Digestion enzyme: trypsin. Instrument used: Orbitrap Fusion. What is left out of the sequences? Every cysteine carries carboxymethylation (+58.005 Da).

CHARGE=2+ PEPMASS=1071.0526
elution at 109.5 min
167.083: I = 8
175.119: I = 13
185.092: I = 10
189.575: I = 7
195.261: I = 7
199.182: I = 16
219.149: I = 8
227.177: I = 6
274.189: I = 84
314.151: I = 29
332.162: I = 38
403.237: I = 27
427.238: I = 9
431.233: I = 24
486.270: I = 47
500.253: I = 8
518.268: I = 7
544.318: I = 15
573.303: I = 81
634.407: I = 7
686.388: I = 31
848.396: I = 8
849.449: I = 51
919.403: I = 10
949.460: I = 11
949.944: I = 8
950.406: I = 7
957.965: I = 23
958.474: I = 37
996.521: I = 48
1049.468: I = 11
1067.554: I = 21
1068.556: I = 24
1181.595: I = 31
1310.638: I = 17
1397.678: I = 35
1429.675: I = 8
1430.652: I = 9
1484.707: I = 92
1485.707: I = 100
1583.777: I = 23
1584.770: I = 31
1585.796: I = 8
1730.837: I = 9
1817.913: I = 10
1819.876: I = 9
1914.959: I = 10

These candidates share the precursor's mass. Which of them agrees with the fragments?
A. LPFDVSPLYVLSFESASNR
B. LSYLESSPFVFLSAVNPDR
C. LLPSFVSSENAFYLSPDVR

C
b and y ions matched: 1 for A, 1 for B and 17 for C.

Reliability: 0.99
Fragment ions:
- y1, 175.119
- y2, 274.189
- y4, 486.270
- y5, 573.303
- y6, 686.388
- y7, 849.449
- y8, 996.521
- y9, 1067.554
- y10, 1181.595
- y11, 1310.638
- y12, 1397.678
- y13, 1484.707
- y14, 1583.777
- y15, 1730.837
- y17, 1914.959
- y17(2+), 957.965
- b2, 227.177
- y17-17(2+), 949.460
- a2, 199.182
- PS-18 internal, 167.083
- PS internal, 185.092
- PSF-18 internal, 314.151
- PSF internal, 332.162
- PSFV internal, 431.233
- y17(2+) M+1, 958.474
- y9 M+1, 1068.556
- y13 M+1, 1485.707
- y14 M+1, 1584.770